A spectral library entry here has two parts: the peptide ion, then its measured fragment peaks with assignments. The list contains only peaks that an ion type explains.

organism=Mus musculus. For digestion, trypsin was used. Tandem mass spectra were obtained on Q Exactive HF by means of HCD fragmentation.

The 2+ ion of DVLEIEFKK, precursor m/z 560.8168
120.081; 0.15 <immonium F> / 129.102; 0.36 <y1-H2O> / 130.086; 0.06 <y1-NH3> / 147.113; 0.07 <y1> / 187.108; 1.00 <a2> /
215.103; 0.28 <b2> / 215.138; 0.22 <int LE-CO> / 243.134; 0.25 <int LE> / 275.207; 0.07 <y2> / 276.171; 0.12 <int FK> /
328.187; 0.04 <b3> / 422.273; 0.09 <y3> / 453.767; 0.06 <y7++> / 551.315; 0.07 <y4> / 664.403; 0.16 <y5> /
775.438; 0.03 <y6-H2O> / 793.448; 0.14 <y6> / 906.526; 0.20 <y7>
Reliability: 0.99

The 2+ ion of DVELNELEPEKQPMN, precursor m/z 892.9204
133.061; 0.28 <y1> / 187.108; 0.96 <a2> / 215.103; 0.63 <b2> / 264.102; 0.34 <y2> / 344.146; 0.81 <b3> /
355.197; 0.46 <int PEK> / 357.178; 0.43 <int ELN> / 361.154; 0.97 <y3> / 457.225; 0.19 <b4> / 483.257; 1.00 <int PEKQ> /
700.316; 0.32 <b6> / 843.402; 0.56 <y7>
Reliability: 0.99